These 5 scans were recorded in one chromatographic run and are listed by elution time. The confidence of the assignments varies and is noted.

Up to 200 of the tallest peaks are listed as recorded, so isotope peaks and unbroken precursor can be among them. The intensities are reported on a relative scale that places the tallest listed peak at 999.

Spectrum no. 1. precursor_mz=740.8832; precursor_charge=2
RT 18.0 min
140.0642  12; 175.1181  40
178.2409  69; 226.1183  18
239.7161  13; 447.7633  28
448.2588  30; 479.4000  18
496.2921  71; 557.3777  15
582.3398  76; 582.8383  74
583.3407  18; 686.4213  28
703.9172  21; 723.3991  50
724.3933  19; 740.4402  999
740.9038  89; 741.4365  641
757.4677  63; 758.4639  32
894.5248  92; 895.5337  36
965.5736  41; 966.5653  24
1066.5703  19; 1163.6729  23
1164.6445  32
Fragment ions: 175.12 [y1], 557.38 [y5], 686.42 [y6], 757.47 [y7], 894.52 [y8], 447.76 [y8++], 965.57 [y9], 1163.67 [y11], 582.34 [y11++], 582.84 [y11++ M+1], 583.34 [y11++ M+2], 895.53 [y8 M+1]
Assignment: SNDPTAHAEVVAIR picked at isotope +1 (confidence 90%)

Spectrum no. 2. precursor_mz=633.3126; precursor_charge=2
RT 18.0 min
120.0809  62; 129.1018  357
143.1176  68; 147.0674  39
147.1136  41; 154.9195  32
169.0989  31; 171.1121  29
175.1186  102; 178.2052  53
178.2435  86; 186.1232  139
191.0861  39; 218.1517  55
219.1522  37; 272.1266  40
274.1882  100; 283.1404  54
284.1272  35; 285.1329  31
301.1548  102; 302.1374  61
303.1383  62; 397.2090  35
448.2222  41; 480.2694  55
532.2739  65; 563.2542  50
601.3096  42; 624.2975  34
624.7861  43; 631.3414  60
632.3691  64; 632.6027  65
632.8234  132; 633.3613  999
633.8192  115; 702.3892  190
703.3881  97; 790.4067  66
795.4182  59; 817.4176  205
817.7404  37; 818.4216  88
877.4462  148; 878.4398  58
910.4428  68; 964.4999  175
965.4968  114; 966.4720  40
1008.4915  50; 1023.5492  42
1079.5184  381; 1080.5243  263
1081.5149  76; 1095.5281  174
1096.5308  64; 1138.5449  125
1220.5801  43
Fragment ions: 175.12 [y1], 274.19 [y2], 532.27 [y4], 631.34 [y5], 702.39 [y6], 817.42 [y7], 1079.52 [y9], 186.12 [b2], 301.15 [b3], 448.22 [b4], 563.25 [b5], 169.10 [b2-NH3], 283.14 [b3-H2O], 284.13 [b3-NH3], 624.30 [p-NH3++], 143.12 [AV-CO internal], 171.11 [AV internal], 120.08 [imm. F], 703.39 [y6 M+1], 818.42 [y7 M+1], 1080.52 [y9 M+1]
Assignment: GKDFDAVEEVR picked at isotope +1 (confidence 99%)

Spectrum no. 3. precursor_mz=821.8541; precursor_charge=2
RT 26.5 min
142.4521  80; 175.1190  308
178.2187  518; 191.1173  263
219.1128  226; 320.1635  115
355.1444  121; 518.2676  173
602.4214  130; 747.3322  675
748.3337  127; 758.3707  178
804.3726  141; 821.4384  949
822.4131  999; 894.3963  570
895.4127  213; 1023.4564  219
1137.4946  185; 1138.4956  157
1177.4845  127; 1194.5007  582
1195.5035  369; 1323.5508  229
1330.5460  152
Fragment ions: 175.12 [y1], 518.27 [y4], 747.33 [y7], 894.40 [y8], 1023.46 [y9], 1137.49 [y10], 1194.50 [y11], 1323.55 [y12], 219.11 [b2], 320.16 [b3], 1177.48 [y11-NH3], 191.12 [a2], 748.33 [y7 M+1], 1138.50 [y10 M+1], 1195.50 [y11 M+1]
Assignment: AFTEGNEFGGDEVDR (confidence 99%)
Error: +1.8 ppm

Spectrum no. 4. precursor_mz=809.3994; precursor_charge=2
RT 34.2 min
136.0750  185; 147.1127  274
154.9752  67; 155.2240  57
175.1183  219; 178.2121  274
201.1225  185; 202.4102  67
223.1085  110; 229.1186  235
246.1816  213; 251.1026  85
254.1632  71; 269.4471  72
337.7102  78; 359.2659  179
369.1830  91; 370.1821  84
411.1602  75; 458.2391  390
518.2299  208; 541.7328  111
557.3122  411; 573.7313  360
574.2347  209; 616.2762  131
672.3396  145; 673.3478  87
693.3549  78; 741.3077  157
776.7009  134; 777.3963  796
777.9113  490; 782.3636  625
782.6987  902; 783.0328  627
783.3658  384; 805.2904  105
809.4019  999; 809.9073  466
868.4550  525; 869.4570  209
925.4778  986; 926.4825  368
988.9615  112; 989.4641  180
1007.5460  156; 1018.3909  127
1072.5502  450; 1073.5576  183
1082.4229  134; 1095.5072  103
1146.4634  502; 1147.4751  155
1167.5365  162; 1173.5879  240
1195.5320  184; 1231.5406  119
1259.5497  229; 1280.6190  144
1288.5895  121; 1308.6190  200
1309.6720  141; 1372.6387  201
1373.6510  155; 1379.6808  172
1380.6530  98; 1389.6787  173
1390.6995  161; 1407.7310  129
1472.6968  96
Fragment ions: 147.11 [y1], 246.18 [y2], 359.27 [y3], 1007.55 [y9], 251.10 [b2], 805.29 [b8], 1018.39 [b10], 1146.46 [b11], 1259.55 [b12], 1372.64 [b13], 1195.53 [b12-CH4SO], 1308.62 [b13-CH4SO], 223.11 [a2], 1231.54 [a12], 777.40 [p-CH4SO++], 809.40 [p++], 136.08 [imm. Y], 809.91 [p++ M+1], 1147.48 [b11 M+1], 1373.65 [b13 M+1]
Assignment: YSGGM[Oxidation]VGDVNQILVK + a sodium ion in place of a proton (+21.982 Da) (site open) (confidence 90%)

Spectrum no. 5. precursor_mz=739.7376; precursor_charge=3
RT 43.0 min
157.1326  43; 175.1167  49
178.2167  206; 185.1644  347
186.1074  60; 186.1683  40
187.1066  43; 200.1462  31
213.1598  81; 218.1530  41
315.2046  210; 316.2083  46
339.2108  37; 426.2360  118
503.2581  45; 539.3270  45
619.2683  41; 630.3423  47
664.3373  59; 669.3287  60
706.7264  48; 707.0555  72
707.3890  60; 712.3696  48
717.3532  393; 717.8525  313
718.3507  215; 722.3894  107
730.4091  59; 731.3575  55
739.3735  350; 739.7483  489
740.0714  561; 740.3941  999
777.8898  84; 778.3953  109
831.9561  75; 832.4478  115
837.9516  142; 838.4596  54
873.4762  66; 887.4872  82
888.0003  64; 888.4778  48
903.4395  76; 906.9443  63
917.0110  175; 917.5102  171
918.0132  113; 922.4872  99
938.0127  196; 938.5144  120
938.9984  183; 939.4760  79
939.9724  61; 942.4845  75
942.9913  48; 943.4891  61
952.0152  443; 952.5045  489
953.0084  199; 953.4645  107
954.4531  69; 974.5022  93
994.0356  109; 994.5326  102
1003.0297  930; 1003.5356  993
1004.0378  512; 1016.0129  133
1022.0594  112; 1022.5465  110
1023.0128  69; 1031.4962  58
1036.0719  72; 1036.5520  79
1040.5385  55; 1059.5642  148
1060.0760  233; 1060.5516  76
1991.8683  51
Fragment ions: no assignments
Assignment: no reliable match

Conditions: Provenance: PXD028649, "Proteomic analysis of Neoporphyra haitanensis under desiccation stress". The origin of the sample is Pyropia haitanensis. Freeze-dried thalli lysed in SDT buffer, acetone-precipitated, trypsin-digested, desalted; peptides fractionated and analysed by nano-LC (Easy-nLC 1200, PepMap C18) MS/MS on an Orbitrap Fusion Lumos; label-free quantification. Experimental condition: material: thalli; treatment: desiccation to 5% relative water content. Peptides were generated by digestion with trypsin. Acquired on Orbitrap Fusion Lumos with HCD.